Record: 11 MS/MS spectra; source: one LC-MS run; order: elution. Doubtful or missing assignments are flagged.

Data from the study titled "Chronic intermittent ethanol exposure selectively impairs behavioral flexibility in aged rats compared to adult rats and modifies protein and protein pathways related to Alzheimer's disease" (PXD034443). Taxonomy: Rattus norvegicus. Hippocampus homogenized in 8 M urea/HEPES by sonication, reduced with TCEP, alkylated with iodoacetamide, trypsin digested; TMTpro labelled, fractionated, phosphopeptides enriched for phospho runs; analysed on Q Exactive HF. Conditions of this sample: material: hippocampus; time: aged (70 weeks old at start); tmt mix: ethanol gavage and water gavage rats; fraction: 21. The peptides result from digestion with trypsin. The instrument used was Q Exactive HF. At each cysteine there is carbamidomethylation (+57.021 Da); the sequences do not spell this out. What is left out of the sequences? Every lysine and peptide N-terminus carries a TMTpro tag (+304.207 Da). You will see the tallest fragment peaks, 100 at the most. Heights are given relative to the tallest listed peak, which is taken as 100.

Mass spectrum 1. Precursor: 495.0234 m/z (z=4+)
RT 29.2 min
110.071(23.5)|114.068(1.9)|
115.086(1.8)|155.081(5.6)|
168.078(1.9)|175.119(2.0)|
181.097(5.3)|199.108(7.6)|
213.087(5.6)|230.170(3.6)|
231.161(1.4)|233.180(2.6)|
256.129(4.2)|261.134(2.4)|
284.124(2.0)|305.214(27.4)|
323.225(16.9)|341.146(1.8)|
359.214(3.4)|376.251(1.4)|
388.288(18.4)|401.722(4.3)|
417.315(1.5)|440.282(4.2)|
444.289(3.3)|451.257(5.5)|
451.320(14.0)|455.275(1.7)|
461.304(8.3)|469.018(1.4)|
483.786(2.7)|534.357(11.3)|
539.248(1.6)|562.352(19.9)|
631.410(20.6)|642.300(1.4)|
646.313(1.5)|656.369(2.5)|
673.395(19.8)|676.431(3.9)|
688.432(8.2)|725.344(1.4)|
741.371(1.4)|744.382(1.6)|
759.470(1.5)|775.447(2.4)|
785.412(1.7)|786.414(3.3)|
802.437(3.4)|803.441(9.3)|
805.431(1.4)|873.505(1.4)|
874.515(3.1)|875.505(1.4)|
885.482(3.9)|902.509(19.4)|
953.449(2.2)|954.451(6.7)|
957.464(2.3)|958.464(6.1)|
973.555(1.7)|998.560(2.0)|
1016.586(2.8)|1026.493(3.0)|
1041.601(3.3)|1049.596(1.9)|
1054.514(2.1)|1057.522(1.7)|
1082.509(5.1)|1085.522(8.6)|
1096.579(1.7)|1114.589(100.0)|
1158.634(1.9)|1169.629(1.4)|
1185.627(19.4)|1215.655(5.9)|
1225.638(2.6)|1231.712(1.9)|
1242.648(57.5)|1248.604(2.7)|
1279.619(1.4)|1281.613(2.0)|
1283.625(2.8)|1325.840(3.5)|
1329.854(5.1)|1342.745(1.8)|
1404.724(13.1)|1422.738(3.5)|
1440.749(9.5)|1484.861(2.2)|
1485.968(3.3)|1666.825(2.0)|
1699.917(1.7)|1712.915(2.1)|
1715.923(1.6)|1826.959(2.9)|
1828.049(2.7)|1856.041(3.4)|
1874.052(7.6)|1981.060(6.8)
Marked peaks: -
Suggested sequence: unassigned

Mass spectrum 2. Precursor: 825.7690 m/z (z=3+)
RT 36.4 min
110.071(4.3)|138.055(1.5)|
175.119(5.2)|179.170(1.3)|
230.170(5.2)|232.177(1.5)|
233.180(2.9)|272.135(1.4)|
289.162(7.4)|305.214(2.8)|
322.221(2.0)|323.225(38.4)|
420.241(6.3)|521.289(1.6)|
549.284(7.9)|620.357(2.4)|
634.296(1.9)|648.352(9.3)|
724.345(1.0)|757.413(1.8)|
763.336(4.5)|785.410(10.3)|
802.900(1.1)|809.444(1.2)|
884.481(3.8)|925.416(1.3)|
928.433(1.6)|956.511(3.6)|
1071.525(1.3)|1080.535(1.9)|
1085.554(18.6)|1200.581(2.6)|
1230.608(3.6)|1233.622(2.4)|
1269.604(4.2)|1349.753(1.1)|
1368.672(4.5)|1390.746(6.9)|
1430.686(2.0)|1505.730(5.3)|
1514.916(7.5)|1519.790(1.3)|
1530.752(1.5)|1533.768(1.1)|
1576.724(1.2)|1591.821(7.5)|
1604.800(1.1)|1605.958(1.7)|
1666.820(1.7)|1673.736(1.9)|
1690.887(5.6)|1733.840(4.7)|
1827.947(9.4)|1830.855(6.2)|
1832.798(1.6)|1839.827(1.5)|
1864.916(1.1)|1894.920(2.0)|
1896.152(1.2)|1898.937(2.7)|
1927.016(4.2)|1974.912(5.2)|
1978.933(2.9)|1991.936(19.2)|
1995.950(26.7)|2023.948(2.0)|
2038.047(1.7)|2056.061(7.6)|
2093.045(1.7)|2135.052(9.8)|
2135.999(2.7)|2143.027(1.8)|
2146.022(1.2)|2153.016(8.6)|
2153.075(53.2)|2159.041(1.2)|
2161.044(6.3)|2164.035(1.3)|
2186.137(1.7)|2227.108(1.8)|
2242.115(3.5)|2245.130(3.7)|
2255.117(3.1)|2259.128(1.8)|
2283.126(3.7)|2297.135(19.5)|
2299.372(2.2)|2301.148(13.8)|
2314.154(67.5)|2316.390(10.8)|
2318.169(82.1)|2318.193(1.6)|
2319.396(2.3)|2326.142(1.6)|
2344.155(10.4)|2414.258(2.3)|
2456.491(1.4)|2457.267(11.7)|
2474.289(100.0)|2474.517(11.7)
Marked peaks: y1 = 175.119 | y12 = 1827.947 | y13 = 1927.016 | y14 = 2056.061 | b1 = 420.241 | b2 = 549.284 | b3 = 648.352 | b8 = 1604.800 | y14-18 = 2038.047 | b13-18^2 = 1085.554 | a2 = 521.289 | a3 = 620.357 | cleaved tag = 305.214
Suggested sequence: DEVTM[Oxidation]KEM[Oxidation]GRNQQLR - very low, 30% / another sequence or form - medium, 70%

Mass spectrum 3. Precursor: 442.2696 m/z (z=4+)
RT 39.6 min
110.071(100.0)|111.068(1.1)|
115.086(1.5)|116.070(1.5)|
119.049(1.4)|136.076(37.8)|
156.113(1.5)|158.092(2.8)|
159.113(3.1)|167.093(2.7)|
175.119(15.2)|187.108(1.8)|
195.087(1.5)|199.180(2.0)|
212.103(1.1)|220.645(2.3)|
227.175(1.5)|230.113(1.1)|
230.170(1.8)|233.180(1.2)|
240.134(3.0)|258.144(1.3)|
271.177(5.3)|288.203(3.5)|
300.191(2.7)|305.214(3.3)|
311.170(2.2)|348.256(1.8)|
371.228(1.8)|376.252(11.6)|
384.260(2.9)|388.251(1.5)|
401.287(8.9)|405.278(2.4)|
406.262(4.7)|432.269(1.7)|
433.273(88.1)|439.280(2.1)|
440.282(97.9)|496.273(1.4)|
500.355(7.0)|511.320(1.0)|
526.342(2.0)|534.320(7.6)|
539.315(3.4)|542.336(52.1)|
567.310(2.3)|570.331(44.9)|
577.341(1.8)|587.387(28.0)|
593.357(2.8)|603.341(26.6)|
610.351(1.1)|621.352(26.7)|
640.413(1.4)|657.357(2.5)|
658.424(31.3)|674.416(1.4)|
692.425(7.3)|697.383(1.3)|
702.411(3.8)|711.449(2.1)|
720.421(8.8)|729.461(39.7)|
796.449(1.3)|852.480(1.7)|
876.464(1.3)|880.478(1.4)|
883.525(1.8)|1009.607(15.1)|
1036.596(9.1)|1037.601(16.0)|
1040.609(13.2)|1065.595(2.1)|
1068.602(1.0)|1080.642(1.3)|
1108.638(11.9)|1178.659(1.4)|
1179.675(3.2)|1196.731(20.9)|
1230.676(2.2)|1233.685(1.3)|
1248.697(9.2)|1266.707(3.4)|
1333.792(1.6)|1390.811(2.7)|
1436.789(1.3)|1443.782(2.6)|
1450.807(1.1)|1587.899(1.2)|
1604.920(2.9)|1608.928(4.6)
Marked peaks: -
Suggested sequence: not identified

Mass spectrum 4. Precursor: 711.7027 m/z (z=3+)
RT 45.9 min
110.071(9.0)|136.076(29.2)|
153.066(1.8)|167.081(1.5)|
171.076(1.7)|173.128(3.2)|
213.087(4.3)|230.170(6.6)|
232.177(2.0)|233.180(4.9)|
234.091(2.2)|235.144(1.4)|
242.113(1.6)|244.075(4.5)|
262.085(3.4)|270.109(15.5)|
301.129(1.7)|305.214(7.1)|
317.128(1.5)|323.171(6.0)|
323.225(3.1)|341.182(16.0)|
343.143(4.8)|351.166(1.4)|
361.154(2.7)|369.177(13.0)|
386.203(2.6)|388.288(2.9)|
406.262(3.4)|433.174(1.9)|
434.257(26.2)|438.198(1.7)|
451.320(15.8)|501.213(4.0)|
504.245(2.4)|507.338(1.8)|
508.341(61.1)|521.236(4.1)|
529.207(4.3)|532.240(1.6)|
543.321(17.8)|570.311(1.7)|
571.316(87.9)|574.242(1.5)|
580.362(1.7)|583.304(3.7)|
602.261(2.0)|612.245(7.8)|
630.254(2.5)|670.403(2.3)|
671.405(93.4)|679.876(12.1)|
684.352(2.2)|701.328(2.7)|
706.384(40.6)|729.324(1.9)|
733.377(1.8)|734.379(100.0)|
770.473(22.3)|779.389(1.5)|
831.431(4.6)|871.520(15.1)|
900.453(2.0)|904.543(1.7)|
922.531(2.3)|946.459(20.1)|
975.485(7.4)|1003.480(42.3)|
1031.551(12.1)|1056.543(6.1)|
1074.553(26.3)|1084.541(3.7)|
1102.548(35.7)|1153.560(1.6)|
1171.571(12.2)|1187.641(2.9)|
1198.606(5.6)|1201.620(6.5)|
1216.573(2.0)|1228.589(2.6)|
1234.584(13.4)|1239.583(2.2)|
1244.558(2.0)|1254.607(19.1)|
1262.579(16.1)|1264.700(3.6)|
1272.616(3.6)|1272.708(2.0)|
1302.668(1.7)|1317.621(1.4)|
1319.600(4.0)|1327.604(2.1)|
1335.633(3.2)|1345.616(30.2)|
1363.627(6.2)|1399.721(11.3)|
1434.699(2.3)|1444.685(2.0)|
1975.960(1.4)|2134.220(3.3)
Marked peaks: -
Suggested sequence: unidentified

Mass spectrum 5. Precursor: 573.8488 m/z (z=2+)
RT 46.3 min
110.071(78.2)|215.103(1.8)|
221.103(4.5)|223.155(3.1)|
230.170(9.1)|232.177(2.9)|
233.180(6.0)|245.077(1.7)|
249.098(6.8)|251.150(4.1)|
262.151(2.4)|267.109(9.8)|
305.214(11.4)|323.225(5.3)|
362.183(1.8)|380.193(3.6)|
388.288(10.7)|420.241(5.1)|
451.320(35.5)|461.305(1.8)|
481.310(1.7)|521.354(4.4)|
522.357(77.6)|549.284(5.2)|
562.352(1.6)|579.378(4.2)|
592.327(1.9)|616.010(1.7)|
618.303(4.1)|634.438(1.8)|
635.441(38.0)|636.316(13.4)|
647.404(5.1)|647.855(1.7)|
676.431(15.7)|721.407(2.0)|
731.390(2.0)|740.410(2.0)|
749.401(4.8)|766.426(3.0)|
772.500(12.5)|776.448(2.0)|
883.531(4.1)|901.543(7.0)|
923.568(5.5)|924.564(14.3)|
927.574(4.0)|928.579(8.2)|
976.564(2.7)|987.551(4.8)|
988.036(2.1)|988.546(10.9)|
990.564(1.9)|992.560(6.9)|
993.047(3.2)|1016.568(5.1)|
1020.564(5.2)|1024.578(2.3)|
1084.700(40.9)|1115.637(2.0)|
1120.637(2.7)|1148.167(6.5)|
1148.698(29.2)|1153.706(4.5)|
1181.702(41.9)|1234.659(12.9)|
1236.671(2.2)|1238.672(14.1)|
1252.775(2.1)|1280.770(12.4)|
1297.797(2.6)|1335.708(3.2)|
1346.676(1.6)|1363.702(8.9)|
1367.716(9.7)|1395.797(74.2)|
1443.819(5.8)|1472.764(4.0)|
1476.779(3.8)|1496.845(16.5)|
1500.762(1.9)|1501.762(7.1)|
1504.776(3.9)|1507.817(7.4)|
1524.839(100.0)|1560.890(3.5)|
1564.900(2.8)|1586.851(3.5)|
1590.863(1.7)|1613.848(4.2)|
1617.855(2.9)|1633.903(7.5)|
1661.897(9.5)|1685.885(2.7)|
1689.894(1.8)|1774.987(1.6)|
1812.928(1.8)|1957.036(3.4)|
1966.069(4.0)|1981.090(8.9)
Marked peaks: -
Suggested sequence: no peptide assigned

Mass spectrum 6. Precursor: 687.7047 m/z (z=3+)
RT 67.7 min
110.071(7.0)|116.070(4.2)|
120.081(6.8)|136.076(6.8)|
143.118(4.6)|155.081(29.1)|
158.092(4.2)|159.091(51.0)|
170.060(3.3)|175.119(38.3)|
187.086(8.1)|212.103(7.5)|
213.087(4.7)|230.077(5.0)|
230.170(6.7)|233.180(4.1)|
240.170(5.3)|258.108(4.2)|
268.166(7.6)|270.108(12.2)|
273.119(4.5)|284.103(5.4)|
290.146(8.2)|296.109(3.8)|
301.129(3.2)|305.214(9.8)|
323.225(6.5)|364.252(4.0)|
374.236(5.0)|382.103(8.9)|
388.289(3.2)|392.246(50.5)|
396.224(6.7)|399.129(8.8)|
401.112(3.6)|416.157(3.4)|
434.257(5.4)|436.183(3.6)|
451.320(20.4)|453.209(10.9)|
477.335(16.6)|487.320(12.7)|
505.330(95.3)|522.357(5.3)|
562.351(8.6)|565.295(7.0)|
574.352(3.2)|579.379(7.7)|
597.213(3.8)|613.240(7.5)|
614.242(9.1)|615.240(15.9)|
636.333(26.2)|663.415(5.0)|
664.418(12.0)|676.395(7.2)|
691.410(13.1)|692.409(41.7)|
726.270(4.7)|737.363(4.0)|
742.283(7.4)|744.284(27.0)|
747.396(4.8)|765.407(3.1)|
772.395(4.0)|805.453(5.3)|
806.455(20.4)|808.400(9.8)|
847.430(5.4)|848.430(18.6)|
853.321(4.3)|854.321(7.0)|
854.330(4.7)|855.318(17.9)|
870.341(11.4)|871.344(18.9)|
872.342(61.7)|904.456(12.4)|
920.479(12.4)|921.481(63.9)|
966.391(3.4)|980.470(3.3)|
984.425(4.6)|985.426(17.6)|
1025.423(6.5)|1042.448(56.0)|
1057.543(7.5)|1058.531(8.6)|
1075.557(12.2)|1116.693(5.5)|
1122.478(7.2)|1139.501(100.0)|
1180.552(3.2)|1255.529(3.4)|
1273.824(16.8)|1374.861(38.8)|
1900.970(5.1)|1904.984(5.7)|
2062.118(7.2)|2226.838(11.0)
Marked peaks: -
Suggested sequence: not identified

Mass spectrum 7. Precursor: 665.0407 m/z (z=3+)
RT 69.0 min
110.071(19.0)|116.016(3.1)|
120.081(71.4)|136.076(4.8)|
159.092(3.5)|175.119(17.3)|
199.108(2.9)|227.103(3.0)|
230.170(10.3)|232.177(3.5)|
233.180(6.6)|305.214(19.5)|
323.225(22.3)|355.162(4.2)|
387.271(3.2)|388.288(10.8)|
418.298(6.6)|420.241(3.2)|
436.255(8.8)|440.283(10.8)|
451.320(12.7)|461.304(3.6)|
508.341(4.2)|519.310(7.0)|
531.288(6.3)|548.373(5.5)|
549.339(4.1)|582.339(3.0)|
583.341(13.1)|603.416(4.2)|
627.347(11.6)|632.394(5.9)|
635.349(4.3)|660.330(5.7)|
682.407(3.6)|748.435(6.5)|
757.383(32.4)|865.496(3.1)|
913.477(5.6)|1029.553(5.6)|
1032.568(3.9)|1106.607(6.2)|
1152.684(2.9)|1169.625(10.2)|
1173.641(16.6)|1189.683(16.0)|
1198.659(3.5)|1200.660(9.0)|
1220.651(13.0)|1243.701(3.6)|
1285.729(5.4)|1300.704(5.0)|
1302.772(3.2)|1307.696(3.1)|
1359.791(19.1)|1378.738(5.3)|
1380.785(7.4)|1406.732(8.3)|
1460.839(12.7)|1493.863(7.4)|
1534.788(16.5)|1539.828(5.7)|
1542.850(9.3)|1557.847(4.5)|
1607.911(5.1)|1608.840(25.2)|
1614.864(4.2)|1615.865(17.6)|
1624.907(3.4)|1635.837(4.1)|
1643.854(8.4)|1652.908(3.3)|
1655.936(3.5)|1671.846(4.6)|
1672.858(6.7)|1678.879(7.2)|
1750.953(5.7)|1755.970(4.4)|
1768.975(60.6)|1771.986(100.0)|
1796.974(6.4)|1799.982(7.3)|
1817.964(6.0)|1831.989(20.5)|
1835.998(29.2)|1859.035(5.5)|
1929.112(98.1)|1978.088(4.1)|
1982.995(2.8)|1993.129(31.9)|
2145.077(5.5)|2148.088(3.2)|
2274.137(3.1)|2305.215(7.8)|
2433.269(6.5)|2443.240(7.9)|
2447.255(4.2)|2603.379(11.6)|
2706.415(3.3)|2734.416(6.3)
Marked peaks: -
Suggested sequence: unidentified

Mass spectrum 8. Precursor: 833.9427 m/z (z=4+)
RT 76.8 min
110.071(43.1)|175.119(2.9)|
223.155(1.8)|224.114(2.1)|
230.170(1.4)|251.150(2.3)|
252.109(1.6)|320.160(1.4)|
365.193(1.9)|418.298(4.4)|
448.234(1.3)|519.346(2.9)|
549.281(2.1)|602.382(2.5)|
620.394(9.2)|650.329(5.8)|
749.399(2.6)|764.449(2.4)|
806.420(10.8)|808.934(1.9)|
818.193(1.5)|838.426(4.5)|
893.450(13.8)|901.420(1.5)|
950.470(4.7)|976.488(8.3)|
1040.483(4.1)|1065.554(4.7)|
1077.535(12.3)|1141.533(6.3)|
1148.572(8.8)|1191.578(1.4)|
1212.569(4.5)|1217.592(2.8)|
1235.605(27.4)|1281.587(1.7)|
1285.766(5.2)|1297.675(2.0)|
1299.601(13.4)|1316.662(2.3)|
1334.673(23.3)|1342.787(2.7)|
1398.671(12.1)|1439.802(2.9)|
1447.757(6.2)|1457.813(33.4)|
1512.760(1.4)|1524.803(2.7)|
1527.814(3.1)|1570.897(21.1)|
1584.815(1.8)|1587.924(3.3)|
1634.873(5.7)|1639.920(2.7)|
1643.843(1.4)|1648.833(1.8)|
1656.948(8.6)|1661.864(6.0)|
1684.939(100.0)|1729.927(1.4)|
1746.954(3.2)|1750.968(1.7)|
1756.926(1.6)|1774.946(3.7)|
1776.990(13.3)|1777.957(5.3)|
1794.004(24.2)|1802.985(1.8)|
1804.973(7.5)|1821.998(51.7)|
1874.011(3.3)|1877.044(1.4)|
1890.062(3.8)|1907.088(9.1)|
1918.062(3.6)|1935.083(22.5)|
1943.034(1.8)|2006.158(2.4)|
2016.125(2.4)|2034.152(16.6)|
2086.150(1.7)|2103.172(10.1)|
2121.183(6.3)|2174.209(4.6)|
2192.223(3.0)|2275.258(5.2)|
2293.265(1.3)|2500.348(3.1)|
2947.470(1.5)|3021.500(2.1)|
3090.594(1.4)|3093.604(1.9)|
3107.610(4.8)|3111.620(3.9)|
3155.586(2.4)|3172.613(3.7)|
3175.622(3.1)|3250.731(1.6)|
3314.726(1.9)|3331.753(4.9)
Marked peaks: -
Suggested sequence: unknown

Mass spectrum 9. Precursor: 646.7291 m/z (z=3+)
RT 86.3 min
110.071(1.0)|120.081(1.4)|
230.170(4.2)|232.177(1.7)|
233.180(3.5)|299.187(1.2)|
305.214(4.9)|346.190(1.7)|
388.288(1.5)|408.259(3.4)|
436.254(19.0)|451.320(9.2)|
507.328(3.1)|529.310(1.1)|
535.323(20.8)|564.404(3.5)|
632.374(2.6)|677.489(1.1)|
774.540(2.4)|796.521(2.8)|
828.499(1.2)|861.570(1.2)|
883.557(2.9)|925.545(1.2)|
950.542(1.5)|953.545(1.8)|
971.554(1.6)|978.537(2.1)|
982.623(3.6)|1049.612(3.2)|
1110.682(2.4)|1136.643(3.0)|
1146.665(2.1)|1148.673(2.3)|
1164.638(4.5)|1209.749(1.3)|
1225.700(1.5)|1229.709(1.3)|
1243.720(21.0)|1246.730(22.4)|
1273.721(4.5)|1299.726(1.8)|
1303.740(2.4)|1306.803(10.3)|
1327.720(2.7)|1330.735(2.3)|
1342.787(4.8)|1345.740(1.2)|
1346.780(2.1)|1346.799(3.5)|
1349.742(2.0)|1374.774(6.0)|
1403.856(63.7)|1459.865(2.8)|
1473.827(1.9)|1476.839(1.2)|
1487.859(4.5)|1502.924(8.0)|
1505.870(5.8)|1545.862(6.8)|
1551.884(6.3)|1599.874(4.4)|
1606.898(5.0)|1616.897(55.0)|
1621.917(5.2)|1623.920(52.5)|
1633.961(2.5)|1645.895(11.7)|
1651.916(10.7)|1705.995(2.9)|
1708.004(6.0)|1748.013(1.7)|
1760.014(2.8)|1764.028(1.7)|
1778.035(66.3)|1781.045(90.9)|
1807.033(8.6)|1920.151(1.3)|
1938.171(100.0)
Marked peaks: -
Suggested sequence: no peptide assigned

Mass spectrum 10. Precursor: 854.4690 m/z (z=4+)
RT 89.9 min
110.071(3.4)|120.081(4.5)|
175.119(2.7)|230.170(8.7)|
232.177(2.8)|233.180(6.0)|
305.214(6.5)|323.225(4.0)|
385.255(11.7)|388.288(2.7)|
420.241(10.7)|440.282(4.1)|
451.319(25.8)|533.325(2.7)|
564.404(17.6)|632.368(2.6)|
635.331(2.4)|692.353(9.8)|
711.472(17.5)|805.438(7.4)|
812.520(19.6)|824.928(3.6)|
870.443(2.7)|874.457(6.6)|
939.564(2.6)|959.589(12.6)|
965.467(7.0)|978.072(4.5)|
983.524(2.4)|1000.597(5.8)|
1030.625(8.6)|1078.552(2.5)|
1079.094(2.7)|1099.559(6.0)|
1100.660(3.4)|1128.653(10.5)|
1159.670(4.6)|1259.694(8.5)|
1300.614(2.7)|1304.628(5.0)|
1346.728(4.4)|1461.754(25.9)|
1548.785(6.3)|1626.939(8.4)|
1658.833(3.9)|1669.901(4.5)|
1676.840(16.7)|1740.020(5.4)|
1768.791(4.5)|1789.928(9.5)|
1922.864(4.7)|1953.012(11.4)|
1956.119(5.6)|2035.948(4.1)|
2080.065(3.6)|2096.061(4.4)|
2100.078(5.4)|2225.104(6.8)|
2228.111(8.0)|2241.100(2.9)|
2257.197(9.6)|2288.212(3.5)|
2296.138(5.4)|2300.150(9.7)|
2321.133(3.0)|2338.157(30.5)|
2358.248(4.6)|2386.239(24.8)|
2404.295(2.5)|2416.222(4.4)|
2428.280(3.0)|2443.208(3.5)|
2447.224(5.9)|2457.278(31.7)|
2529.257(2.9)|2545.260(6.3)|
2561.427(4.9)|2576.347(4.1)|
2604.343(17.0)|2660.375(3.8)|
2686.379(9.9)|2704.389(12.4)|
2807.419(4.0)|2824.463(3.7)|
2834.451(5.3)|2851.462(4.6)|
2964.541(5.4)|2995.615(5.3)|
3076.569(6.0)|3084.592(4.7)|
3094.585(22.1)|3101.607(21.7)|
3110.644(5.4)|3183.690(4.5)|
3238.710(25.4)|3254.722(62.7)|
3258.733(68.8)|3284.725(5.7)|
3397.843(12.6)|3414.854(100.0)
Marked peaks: -
Suggested sequence: none found

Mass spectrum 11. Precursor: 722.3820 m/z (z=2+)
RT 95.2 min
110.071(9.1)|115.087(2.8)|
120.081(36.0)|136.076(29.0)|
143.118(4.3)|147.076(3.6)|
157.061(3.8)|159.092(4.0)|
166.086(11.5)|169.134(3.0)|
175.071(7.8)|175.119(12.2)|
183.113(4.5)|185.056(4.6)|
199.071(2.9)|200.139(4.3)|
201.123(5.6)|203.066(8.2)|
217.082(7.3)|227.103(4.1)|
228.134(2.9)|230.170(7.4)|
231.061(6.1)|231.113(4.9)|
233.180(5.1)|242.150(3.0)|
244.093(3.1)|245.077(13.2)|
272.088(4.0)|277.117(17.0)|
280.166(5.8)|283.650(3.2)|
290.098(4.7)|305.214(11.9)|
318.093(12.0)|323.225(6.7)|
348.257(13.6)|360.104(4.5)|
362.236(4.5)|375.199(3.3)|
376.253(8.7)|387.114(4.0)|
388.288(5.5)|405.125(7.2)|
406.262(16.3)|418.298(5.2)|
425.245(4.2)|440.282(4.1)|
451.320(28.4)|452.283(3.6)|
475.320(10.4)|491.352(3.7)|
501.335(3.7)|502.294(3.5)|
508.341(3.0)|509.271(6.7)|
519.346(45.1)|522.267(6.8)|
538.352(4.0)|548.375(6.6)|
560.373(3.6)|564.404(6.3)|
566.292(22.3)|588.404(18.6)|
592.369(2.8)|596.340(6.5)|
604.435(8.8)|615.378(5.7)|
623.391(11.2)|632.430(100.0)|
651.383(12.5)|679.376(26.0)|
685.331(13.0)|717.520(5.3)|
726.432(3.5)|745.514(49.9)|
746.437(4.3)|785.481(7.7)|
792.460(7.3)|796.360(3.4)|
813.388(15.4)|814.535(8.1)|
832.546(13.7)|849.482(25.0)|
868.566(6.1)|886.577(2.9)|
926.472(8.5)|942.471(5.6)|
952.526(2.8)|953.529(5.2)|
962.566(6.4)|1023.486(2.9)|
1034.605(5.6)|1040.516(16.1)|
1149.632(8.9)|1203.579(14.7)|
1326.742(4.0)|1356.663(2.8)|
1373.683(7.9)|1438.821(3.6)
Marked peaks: y1 = 166.086 | b1 = 406.262 | b2 = 519.346 | b3 = 632.430 | b4 = 745.514 | b5 = 832.546 | b7 = 1034.605 | b8 = 1149.632 | y2-18 = 277.117 | b2-18 = 501.335 | b5-18 = 814.535 | a2 = 491.352 | a3 = 604.435 | a4 = 717.520 | SSD-18 internal = 272.088 | SSD internal = 290.098 | SDD internal = 318.093 | DDE internal = 360.104 | SSDD internal = 405.125 | imm F = 120.081 | cleaved tag = 305.214
Suggested sequence: TLLLSSDDEF - fairly high, 90%
Calculated monoisotopic mass: 1442.7465 Da
Error: +2.0 ppm
Protein: Transmembrane protein 184B (Tmem184b, A0A0G2K0C2)
Species: Rattus norvegicus